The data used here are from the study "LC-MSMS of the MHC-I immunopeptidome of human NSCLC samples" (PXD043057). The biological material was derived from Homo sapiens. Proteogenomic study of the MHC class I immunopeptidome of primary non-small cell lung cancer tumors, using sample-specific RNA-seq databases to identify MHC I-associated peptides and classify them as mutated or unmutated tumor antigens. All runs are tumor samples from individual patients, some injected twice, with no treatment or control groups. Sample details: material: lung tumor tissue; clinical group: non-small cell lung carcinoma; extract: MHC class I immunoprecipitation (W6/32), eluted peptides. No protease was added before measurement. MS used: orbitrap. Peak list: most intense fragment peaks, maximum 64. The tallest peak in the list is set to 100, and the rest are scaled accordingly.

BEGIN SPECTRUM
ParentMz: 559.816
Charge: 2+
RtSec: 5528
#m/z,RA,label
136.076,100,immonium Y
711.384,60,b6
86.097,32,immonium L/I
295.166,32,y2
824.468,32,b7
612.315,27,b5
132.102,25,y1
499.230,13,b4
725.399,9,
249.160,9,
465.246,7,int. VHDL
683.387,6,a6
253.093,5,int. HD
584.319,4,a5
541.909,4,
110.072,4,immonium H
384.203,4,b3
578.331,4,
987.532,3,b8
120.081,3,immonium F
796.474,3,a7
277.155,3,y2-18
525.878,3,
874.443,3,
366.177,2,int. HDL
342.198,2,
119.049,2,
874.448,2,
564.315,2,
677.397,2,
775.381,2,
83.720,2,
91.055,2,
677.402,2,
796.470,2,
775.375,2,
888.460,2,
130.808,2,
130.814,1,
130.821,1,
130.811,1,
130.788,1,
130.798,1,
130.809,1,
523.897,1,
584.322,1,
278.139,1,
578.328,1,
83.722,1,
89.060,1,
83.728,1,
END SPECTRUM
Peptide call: FVHDLVLYL (confidence 99%)
Mods: none | Molecular formula: C56H83N11O13 | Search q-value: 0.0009 | Measured neutral mass: 1117.617 Da